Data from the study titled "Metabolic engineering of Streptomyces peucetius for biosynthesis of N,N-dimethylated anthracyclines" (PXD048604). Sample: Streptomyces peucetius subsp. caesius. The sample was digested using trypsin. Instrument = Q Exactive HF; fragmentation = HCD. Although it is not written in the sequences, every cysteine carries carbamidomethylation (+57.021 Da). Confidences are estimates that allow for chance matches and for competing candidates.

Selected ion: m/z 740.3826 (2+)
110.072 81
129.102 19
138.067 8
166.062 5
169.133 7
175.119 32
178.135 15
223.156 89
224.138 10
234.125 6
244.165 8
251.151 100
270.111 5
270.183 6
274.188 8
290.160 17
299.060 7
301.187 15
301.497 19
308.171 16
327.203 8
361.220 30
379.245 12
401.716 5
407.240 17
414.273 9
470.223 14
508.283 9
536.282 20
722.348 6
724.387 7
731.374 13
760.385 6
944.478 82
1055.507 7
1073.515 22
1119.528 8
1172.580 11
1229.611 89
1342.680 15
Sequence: HLGVEPSGGVADVSR
Assignment confidence: secure
Modifications: none | Calculated monoisotopic mass: 1478.7478 Da | Precursor error: +2.0 ppm | Intensity explained: 79% | Bonds covered: 8 of 14 | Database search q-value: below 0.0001 | Source protein: Daunorubicin/doxorubicin biosynthesis enzyme (dnrX, O68501) | Position in protein: 125-139 | Taxon: Streptomyces peucetius | Observed mass: 1478.751 Da
Explained peaks: 110.07 = immonium H | 175.12 = y1+ | 223.16 = a2+ | 251.15 = b2+ | 270.18 = int LGV | 290.16 = b3-H2O+ | 308.17 = b3+ | 361.22 = y3+ | 379.25 = a4+ | 407.24 = b4+ | 508.28 = a5+ | 536.28 = b5+ | 731.37 = prec-H2O++ | 760.39 = y8+ | 944.48 = y10+ | 1055.51 = y11-H2O+ | 1073.52 = y11+ | 1119.53 = b12+ | 1172.58 = y12+ | 1229.61 = y13+ | 1342.68 = y14+